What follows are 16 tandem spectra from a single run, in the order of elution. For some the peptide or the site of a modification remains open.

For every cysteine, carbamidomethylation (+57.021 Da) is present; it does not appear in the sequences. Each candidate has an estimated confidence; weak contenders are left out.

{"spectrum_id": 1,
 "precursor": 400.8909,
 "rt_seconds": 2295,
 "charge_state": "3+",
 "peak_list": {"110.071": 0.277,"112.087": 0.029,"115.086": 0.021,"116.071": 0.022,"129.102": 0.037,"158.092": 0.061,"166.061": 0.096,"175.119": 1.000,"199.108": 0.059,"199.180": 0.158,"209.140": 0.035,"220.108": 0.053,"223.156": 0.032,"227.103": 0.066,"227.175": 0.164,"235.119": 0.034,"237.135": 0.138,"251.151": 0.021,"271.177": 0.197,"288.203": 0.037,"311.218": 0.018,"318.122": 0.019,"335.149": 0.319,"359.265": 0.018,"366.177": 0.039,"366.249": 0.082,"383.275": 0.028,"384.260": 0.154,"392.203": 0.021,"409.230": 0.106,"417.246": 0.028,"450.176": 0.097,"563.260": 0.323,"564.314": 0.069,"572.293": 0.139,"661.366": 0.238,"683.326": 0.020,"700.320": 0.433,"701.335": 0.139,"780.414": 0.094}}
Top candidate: IIKEEGIENR - 0.60; alternatively another sequence or form - 0.40
Observed mass: 1199.651 Da
Assignments:
ion	m/z
Imm-R-17	112.087
y1-17	158.092
y1	175.119
a2	199.180
b2	227.175
y6-17	700.320

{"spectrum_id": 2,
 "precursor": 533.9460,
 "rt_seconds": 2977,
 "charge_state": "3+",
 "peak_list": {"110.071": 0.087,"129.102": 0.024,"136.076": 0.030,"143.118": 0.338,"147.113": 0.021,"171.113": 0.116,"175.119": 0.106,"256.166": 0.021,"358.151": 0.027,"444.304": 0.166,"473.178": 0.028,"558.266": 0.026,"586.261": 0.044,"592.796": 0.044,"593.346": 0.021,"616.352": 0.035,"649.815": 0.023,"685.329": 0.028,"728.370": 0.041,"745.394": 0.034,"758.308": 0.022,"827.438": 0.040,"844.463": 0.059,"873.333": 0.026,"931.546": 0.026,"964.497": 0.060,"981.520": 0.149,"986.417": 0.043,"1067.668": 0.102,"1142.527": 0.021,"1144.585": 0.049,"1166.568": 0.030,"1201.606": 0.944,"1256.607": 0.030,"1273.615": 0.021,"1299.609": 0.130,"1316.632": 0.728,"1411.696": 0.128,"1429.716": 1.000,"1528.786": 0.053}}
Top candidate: AVIDGYHVEGDLRR - 0.99
Modifications: none
Molecular formula: C69H110N22O22
Cleavages seen: 11 of 13
Observed mass: 1598.816 Da
Assignments:
ion	m/z
Imm-H	110.071
Imm-Y	136.076
a2	143.118
b2	171.113
y1	175.119
internal GYH	358.151
y3	444.304
internal DGYH	473.178
y10-17^2	592.796
y5	616.352
y11-18^2	649.815
y6-17	728.370
y6	745.394
y7-17	827.438
y7	844.463
y8-17	964.497
y8	981.520
y9	1144.585
y10	1201.606
y11-17	1299.609
y11	1316.632
y12-18	1411.696
y12	1429.716
y13	1528.786

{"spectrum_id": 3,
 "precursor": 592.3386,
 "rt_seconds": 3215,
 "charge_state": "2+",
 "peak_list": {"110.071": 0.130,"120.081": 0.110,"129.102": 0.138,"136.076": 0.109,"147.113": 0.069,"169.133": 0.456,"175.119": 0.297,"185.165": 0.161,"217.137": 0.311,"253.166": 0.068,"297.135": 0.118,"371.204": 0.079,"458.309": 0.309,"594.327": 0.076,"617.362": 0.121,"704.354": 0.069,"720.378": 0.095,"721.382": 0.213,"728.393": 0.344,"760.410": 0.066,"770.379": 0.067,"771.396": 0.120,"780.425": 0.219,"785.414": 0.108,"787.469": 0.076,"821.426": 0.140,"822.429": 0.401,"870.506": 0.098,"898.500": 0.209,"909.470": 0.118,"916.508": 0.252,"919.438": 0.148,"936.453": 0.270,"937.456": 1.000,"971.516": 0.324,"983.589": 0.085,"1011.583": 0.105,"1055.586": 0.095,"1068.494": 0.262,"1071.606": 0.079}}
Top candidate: VISLTDAIHSK - 0.90
Modifications: none
Molecular formula: C52H90N14O17
Cleavages seen: 4 of 10
Observed mass: 1182.663 Da
Assignments:
ion	m/z
Imm-H	110.071
y1-18	129.102
y1	147.113
a2	185.165
y3	371.204
y7	771.396
y9	971.516

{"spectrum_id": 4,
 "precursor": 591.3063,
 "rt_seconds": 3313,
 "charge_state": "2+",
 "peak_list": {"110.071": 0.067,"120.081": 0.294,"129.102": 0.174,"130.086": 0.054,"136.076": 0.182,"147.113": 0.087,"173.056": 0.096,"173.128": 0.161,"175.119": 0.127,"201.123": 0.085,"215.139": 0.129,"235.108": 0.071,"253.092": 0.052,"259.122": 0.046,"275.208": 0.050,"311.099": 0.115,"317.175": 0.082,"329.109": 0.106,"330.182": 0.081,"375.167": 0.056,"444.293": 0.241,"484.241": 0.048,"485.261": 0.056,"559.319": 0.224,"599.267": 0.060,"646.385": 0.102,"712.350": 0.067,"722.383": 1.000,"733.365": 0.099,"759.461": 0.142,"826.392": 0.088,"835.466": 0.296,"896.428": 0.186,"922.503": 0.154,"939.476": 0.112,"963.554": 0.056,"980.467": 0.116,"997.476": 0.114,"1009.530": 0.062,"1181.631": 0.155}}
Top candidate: EILNIDSSYK - 0.99
Modifications: none
Molecular formula: C52H84N12O19
Cleavages seen: 6 of 9
Observed mass: 1180.598 Da
Assignments:
ion	m/z
y1-18	129.102
y1-17	130.086
Imm-Y	136.076
y1	147.113
a2	215.139
y4	484.241
y5	599.267
y6	712.350
y7	826.392
y8	939.476

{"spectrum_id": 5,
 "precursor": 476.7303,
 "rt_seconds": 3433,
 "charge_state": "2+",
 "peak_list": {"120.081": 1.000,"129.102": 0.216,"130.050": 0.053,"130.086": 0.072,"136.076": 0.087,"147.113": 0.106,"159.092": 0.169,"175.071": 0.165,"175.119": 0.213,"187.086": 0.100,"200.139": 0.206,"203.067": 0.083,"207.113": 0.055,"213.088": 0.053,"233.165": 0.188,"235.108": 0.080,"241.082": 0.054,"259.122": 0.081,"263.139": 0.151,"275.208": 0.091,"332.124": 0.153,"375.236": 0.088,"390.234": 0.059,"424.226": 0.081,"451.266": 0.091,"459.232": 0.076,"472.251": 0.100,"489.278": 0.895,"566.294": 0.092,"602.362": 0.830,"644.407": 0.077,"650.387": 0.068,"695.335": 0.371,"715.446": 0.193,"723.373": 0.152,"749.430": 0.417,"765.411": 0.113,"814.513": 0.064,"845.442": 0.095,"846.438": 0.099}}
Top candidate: AWEDYIR - 0.90
Modifications: none
Molecular formula: C44H61N11O13
Cleavages seen: 4 of 6
Observed mass: 951.446 Da
Assignments:
ion	m/z
Imm-Y	136.076
Imm-W	159.092
y1	175.119
y3	451.266
y4	566.294
y5	695.335

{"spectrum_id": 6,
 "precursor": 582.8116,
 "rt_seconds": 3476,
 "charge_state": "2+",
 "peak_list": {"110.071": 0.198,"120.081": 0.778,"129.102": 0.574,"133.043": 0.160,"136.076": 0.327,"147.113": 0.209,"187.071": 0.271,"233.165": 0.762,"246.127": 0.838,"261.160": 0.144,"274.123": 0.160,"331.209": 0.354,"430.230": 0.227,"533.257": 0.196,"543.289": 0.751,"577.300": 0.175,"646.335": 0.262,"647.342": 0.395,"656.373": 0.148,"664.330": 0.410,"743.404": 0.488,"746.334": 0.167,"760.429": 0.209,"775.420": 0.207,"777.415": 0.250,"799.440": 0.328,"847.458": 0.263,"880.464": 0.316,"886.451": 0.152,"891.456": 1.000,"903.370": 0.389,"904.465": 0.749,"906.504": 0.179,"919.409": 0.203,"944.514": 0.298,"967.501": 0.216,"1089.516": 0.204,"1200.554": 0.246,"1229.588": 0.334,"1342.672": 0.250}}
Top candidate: FIEELDAVTK - 0.90
Modifications: none
Molecular formula: C53H85N11O18
Cleavages seen: 3 of 9
Observed mass: 1163.609 Da
Assignments:
ion	m/z
Imm-F	120.081
y1-18	129.102
y1	147.113
a2	233.165
b2	261.160
y7	775.420
y8-18	886.451
y8	904.465
Another precursor seems to contribute: ESGEIDFSHSIPDVGR, charge 3, m/z 582.28; its peaks: y3 331.209, y5 543.289, y6 656.373, y7 743.404, y8 880.464, y9 967.501, y11 1229.588, y12 1342.672

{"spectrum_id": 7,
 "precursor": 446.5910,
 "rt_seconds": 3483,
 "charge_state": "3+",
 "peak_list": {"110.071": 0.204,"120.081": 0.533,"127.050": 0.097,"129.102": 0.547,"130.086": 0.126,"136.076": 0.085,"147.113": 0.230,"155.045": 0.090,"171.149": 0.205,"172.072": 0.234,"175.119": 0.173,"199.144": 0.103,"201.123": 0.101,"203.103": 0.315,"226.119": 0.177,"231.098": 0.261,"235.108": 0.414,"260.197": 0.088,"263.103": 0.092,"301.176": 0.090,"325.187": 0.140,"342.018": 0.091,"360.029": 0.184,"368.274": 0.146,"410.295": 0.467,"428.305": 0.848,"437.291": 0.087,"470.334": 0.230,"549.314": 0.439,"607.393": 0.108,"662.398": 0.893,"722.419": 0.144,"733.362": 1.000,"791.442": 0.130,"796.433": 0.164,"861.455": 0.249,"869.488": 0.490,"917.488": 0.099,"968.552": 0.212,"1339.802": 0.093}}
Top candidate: GNVVVFDHPLIK - 0.99
Modifications: none
Molecular formula: C63H100N16O16
Cleavages seen: 8 of 11
Observed mass: 1336.751 Da
Assignments:
ion	m/z
Imm-H	110.071
Imm-F	120.081
y1-18	129.102
y1-17	130.086
y1	147.113
b2-17	155.045
b2	172.072
y2	260.197
y4	470.334
y5	607.393
y6	722.419
y7	869.488
y8	968.552

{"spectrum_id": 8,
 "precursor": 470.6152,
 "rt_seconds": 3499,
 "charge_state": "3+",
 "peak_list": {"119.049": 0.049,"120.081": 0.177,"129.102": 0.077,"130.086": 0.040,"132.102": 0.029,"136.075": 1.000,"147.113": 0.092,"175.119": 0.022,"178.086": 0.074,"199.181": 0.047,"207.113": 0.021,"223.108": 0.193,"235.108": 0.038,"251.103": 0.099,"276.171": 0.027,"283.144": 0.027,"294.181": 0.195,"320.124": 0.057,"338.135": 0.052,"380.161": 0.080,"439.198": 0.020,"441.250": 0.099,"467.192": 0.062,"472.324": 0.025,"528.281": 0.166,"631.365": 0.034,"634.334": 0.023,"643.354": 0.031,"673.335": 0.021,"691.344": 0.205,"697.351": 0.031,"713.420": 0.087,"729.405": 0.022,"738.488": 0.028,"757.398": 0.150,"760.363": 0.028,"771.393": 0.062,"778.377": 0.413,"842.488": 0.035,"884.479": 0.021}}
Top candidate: ILVSLLHEMAKR - 0.90
Modifications: none
Molecular formula: C63H112N18O16S
Cleavages seen: 4 of 11
Observed mass: 1408.824 Da
Assignments:
ion	m/z
y1	175.119
a2	199.181
y5	634.334
y6	771.393
y7	884.479

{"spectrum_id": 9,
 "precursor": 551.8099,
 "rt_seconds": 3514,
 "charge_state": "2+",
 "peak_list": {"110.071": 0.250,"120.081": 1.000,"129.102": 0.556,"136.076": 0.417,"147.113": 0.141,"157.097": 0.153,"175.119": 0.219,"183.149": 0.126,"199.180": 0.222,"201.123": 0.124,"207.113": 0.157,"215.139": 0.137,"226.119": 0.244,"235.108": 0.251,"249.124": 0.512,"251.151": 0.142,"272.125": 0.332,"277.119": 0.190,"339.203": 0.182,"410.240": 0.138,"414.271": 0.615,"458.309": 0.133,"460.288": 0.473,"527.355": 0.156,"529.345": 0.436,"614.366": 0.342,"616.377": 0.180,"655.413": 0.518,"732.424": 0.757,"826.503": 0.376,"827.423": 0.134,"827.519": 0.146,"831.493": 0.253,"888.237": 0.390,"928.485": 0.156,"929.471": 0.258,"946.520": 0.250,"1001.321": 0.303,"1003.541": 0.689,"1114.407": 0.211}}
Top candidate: FEGEILPAVK - 0.90
Modifications: none
Molecular formula: C52H83N11O15
Cleavages seen: 4 of 9
Observed mass: 1101.605 Da
Assignments:
ion	m/z
Imm-F	120.081
y1-18	129.102
y1	147.113
a2	249.124
b2	277.119
y4	414.271
y5	527.355
y8	826.503

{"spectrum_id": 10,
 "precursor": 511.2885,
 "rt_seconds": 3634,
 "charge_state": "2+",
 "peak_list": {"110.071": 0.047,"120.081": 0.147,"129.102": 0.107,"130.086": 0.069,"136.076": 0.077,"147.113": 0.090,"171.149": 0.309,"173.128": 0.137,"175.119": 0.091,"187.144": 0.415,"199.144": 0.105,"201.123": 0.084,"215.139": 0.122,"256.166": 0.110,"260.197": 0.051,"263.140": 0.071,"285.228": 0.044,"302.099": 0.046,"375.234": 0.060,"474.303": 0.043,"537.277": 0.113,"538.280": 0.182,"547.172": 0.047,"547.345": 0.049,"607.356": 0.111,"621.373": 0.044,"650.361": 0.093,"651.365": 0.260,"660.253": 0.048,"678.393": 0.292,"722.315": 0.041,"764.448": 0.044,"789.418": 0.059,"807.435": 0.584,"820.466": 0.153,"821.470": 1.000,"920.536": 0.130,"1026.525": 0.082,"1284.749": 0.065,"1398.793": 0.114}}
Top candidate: TLEGFVSLR - 0.99
Modifications: none
Molecular formula: C46H76N12O14
Cleavages seen: 6 of 8
Observed mass: 1020.562 Da
Assignments:
ion	m/z
Imm-F	120.081
y1	175.119
a2	187.144
b2	215.139
y3	375.234
y4	474.303
y5	621.373
y6	678.393
y7-18	789.418
y7	807.435
Another precursor seems to contribute: VVGLIFSQR, charge 2, m/z 509.81; its peaks: b2 199.144, b3 256.166, y4 537.277, y5 650.361, y7 820.466

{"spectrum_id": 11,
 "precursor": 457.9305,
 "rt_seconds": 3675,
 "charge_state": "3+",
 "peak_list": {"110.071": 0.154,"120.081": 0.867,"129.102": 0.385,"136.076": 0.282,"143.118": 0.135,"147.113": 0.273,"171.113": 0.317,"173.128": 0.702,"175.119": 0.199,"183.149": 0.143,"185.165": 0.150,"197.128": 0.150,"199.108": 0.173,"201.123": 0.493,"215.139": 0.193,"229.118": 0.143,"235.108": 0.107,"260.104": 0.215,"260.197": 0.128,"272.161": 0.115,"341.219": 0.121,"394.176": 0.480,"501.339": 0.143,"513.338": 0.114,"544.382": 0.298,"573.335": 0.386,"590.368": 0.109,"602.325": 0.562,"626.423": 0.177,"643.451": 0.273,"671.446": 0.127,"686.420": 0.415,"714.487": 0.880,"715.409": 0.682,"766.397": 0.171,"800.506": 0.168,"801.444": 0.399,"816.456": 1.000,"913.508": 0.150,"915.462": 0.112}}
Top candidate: GKEILAEIEELK - 0.60; alternatively another sequence or form - 0.40
Observed mass: 1370.770 Da
Assignments:
ion	m/z
y1-18	129.102
y1	147.113
y2	260.197

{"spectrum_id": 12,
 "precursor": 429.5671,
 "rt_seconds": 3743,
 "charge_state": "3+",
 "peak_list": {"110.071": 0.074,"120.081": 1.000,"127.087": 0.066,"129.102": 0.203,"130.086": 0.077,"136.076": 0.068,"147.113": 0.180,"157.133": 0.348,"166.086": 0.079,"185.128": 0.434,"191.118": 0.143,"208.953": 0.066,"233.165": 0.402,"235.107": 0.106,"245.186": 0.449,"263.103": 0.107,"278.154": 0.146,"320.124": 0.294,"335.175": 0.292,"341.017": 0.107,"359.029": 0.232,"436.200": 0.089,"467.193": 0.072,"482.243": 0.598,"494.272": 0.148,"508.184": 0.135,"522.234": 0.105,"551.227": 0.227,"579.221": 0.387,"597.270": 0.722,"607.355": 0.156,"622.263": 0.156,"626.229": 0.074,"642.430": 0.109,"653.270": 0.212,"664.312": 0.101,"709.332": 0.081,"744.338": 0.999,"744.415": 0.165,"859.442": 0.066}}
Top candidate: NSILDHLVYGR - 0.90
Modifications: none
Molecular formula: C57H91N17O17
Cleavages seen: 4 of 10
Observed mass: 1285.679 Da
Assignments:
ion	m/z
Imm-H	110.071
Imm-Y	136.076
y4	494.272
y5	607.355
y6	744.415
y7	859.442

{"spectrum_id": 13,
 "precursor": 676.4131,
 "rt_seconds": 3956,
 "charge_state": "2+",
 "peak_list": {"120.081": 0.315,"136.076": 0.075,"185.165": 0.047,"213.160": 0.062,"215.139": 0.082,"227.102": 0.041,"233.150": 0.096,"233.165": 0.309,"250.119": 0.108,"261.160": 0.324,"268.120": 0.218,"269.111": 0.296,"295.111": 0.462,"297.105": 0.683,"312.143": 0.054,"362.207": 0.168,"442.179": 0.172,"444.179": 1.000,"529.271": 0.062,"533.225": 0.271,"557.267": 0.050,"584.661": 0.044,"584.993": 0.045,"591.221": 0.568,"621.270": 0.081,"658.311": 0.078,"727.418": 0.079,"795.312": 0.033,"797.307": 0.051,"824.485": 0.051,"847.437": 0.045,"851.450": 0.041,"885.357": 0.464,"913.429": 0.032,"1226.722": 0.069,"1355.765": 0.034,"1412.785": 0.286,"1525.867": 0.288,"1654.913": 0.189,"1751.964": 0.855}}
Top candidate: TVLTIIGEPAPLK - 0.60; alternatively another sequence or form - 0.40
Observed mass: 1350.812 Da
Assignments:
ion	m/z
y8	824.485

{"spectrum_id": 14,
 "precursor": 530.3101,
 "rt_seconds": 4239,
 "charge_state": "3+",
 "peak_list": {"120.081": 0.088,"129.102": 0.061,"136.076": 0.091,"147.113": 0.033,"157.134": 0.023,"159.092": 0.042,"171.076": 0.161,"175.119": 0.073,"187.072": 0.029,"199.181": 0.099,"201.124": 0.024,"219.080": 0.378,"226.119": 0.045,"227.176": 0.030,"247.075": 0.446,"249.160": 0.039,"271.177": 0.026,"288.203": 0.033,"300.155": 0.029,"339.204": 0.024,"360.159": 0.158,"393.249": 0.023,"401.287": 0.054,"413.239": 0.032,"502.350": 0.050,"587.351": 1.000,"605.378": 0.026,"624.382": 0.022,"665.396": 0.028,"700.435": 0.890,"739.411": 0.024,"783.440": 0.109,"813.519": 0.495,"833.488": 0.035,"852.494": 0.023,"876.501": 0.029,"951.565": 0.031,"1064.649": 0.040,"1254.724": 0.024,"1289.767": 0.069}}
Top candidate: EGLPQLVIDHLNLK - 0.90
Modifications: none
Molecular formula: C72H121N19O21
Cleavages seen: 8 of 13
Observed mass: 1587.908 Da
Assignments:
ion	m/z
y1-18	129.102
y1	147.113
b2	187.072
b3	300.155
y5	624.382
y6	739.411
y7	852.494
y8	951.565
y9	1064.649
y11	1289.767

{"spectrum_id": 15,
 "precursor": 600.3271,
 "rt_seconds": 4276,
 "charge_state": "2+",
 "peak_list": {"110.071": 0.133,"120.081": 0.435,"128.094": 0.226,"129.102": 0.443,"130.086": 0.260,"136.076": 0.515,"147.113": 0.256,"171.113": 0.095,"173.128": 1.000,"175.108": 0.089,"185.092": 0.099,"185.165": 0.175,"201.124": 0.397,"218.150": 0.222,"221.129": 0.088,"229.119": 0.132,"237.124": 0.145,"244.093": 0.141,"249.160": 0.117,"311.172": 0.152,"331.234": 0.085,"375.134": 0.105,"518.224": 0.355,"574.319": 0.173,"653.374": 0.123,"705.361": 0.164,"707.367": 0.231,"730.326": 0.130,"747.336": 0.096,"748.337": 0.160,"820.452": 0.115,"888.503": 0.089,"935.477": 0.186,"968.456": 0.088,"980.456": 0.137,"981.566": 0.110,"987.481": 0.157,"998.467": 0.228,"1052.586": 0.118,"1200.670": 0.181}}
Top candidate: IVDNFGFIFK - 0.60; alternatively M(+15.99)SIRVHELAK - 0.05; alternatively another sequence or form - 0.35
The fragments do not clearly separate these candidates.
Observed mass: 1198.640 Da
Assignments, taking the likeliest candidate:
ion	m/z
Imm-F	120.081
y1-18	129.102
y1-17	130.086
y1	147.113
a2	185.165
y8	987.481

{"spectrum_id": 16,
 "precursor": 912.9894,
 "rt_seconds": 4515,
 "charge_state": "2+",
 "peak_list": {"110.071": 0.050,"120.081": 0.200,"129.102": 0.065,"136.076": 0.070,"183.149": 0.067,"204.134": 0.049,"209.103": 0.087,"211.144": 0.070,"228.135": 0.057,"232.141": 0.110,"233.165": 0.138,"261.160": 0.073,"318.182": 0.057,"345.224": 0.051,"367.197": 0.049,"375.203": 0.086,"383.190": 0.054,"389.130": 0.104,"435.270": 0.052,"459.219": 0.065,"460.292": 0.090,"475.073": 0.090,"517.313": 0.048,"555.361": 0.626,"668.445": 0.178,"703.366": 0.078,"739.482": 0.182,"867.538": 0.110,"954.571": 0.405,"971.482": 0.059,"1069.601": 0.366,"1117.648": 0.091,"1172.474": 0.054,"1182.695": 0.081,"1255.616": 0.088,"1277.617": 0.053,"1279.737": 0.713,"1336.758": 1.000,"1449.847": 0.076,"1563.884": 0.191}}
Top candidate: HAILIIDMLNDFANPK - 0.60; alternatively another sequence or form - 0.40
Observed mass: 1823.964 Da
Assignments:
ion	m/z
Imm-H	110.071
Imm-F	120.081
y1-18	129.102
b2	209.103
b4	435.270
y11	1277.617
Another precursor seems to contribute: FLGGLGPLDSQALPLLGR, charge 2, m/z 912.52; its peaks: y2 232.141, b2 261.160, b3 318.182, y3 345.224, b4 375.203, y5 555.361, y6 668.445, y7 739.482, y8 867.538, y9 954.571, y10 1069.601, y12 1279.737, y13 1336.758, y14 1449.847, y16 1563.884

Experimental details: Enzymatic digestion was performed using trypsin. MS instrument: Orbitrap Exploris 480.